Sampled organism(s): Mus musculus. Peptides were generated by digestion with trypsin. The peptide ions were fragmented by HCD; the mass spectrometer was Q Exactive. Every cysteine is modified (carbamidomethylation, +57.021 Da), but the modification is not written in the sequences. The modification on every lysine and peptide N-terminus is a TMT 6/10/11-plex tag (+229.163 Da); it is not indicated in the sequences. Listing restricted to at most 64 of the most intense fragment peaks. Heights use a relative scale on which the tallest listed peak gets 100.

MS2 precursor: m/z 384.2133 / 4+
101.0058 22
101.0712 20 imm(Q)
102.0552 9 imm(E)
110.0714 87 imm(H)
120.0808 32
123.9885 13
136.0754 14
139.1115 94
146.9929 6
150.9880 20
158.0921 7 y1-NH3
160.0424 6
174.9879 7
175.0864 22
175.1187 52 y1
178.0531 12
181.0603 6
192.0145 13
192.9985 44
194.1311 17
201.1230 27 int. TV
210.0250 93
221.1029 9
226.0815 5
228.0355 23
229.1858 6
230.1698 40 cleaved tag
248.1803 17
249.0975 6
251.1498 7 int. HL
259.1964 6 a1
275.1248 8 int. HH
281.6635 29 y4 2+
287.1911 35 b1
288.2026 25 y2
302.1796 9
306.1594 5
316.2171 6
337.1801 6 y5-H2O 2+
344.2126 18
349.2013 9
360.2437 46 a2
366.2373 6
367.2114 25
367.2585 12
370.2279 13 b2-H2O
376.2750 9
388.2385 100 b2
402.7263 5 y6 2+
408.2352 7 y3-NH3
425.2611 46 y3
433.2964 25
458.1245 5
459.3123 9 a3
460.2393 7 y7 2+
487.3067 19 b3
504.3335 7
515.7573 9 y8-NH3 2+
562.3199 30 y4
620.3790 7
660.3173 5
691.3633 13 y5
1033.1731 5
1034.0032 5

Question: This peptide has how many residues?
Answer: Its length is 11 residues.

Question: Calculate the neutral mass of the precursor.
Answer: Using (m/z − 1.00728) × 4, the mass is 1532.824 Da.

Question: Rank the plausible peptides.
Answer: GTVQDLEHHLR, 99%

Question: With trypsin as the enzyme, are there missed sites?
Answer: None present.

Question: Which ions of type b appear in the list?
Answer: b1, b2 and b3.